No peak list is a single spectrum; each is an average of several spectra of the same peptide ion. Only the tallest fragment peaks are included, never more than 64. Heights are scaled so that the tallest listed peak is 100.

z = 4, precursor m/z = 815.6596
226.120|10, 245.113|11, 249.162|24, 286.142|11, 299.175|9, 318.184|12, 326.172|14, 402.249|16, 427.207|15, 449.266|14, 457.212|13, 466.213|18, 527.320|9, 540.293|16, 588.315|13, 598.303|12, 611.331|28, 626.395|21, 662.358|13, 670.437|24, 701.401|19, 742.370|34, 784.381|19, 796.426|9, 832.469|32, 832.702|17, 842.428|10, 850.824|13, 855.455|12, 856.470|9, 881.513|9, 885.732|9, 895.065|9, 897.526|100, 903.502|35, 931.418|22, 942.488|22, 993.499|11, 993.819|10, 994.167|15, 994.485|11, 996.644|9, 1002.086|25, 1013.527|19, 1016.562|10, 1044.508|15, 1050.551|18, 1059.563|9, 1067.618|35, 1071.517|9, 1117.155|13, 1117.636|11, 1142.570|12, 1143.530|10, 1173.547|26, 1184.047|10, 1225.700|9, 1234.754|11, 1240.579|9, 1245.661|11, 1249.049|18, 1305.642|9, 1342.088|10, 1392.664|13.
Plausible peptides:
1. HLAEFWM[+15.9949]LEPEVAFANLNDIAGLAEAMLK	0.85
2. something unlisted	0.15
Modifications: oxidation on M7
Monoisotopic mass: 3258.6093 Da
Intensity explained: 25%
Cleavages seen: 10 of 28
Species: Escherichia coli
Order not shown by the fragments: H1-E4, P10-L17, N18-I20, G22-L23, A24-K29
Assigned peaks:
226.12: b4++
299.18: internal ANL
318.18: internal VAF
326.17: internal PEV
457.21: b7-H2O++
466.21: b7++
598.30: b5
662.36: y6
784.38: b6
832.47: y8
903.50: y9
931.42: b7
1044.51: b8
1173.55: b9
1245.66: y12

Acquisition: In terms of species, the sample is from Escherichia coli. These are HCD spectra.